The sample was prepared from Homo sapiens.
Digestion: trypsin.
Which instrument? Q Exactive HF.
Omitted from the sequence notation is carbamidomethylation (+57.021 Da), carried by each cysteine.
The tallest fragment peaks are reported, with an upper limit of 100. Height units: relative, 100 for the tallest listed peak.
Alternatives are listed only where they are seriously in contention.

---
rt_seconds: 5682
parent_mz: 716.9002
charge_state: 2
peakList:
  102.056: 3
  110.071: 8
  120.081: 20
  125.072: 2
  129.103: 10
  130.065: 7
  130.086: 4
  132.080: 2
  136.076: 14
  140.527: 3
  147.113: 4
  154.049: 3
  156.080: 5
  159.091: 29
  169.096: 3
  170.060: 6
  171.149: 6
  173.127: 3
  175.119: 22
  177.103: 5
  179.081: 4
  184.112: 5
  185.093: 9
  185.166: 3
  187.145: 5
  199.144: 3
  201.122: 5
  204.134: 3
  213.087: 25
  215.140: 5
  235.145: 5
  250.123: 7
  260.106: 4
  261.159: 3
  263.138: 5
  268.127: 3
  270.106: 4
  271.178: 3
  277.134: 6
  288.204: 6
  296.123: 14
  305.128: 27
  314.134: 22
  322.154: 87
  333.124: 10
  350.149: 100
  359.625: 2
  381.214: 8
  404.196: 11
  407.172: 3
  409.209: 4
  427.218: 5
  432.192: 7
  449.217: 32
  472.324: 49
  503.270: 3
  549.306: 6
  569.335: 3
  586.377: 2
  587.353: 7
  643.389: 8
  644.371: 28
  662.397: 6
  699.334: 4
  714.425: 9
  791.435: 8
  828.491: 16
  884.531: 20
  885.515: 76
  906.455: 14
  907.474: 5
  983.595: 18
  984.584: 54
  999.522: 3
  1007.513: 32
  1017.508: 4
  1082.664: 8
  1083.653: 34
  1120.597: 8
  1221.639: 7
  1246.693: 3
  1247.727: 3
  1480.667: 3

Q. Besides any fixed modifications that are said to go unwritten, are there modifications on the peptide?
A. Yes; deamidation on N9.

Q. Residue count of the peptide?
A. 13 residues long.

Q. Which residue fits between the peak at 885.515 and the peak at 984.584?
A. The gap is 99.069, which matches valine (V), residue mass 99.068.

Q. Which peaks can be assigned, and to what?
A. y1 at 175.12; y2 at 288.20; y4 at 472.32; y5 at 587.35; y6 at 644.37; y8 at 828.49; y9 at 885.52; y10 at 984.58; y11 at 1083.65; b2 at 350.15; b3 at 449.22; y2-NH3 at 271.18; a2 at 322.15; internal-VV-CO at 171.15; internal-VV at 199.14; internal-YV-CO at 235.15; internal-YV at 263.14; Imm-Y at 136.08; Imm-W at 159.09

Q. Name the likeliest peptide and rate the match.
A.
1) WYVVGLAGN[+0.9840]AILR (confidence 0.98)

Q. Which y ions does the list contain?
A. y1, y2, y4, y5, y6, y8, y9, y10 and y11.

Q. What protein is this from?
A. Neutrophil gelatinase-associated lipocalin (LCN2, P80188), residues 51 to 63.

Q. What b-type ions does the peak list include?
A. b2 and b3.